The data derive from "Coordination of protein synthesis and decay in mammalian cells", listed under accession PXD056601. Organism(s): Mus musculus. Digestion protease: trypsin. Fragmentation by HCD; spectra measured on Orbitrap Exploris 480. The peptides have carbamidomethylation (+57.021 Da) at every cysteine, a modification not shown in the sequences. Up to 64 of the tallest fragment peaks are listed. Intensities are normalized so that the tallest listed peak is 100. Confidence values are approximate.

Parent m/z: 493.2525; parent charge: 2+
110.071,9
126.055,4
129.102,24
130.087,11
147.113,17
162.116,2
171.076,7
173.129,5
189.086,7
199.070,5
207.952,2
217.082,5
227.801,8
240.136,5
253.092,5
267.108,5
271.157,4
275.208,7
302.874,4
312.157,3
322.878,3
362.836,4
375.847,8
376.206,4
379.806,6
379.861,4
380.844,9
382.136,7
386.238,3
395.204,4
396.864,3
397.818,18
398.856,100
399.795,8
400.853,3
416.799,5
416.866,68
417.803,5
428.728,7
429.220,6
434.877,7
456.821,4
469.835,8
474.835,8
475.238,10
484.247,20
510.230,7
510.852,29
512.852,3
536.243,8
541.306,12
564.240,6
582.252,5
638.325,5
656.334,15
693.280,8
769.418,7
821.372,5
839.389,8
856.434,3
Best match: ESIDHEKK, probability 99%
Molecular formula: C41H68N12O16
Calculated monoisotopic mass: 984.4876 Da
Error: +2.9 ppm
Bonds covered: 7 of 7
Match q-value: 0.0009
Protein match: Ribosomal protein S6 kinase alpha-3 (Rps6ka3, P18654)
Precursor neutral mass: 984.490 Da
Residues the ladder does not order: none
Peak assignments: 110.07 = imm. H, 129.10 = y1-H2O, 130.09 = y1-NH3, 147.11 = y1, 189.09 = a2, 199.07 = b2-H2O, 217.08 = b2, 271.16 = y4^2, 275.21 = y2, 312.16 = b3-H2O, 376.21 = y6-H2O^2, 382.14 = int DHE, 386.24 = y3-H2O, 395.20 = int HEK, 428.73 = y7^2, 484.25 = precursor-H2O^2, 510.23 = int DHEK, 541.31 = y4, 564.24 = b5-H2O, 582.25 = b5, 638.33 = y5-H2O, 656.33 = y5, 693.28 = b6-H2O, 769.42 = y6, 821.37 = b7-H2O, 839.39 = b7